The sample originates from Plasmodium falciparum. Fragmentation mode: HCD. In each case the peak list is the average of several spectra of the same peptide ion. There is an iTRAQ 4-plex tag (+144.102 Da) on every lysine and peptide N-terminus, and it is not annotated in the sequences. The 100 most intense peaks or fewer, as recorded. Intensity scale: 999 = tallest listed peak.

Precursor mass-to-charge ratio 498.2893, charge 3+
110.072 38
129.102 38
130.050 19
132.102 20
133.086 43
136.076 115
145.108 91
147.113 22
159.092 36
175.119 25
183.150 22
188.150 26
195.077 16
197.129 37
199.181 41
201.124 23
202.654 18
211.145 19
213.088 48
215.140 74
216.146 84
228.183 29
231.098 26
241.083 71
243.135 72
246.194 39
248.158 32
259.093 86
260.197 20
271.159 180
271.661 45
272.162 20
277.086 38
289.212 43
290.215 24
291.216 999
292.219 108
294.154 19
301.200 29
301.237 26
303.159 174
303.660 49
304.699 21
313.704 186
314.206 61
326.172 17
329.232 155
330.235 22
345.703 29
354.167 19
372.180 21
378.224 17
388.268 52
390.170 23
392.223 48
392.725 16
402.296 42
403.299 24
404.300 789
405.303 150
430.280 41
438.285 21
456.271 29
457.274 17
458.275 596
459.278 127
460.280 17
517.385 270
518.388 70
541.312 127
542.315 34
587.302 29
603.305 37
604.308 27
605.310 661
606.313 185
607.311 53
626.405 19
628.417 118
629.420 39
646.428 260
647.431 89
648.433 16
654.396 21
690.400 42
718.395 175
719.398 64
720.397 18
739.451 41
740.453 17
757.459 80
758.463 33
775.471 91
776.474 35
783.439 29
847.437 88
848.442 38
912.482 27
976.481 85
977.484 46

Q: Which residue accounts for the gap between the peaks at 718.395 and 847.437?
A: A gap of 129.042 fits glutamate (E), residue mass 129.043.

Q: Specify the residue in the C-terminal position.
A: Lysine (K).

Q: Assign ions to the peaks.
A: 145.108: whole tag, 188.150: a1, 202.654: y2 2+, 215.140: internal LE-CO, 216.146: b1, 231.098: internal EE-CO, 241.083: internal EE-H2O, 243.135: internal LE, 259.093: internal EE, 277.086: internal EM[Oxidation], 291.216: y1, 292.219: y1 isotope, 301.237: a2, 329.232: b2, 330.235: b2 isotope, 354.167: internal IEE-H2O, 372.180: internal IEE, 390.170: internal LEM[Oxidation], 404.300: y2, 405.303: y2 isotope, 430.280: a3, 458.275: b3, 459.278: b3 isotope, 460.280: b3 2nd isotope, 517.385: y3, 518.388: y3 isotope, 541.312: b4-CH4SO, 542.315: b4-CH4SO isotope, 587.302: b4-H2O, 605.310: b4, 606.313: b4 isotope, 607.311: b4 2nd isotope, 628.417: y4-H2O, 629.420: y4-H2O isotope, 646.428: y4, 647.431: y4 isotope, 648.433: y4 2nd isotope, 654.396: b5-CH4SO, 690.400: a5, 718.395: b5, 719.398: b5 isotope, 720.397: b5 2nd isotope, 757.459: y5-H2O, 758.463: y5-H2O isotope, 775.471: y5, 776.474: y5 isotope, 783.439: b6-CH4SO, 847.437: b6, 848.442: b6 isotope, 912.482: b7-CH4SO, 976.481: b7, 977.484: b7 isotope

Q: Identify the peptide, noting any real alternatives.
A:
1. ALEM[Oxidation]IEELLK: 99%

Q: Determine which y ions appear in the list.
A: y1, y2, y3, y4 and y5.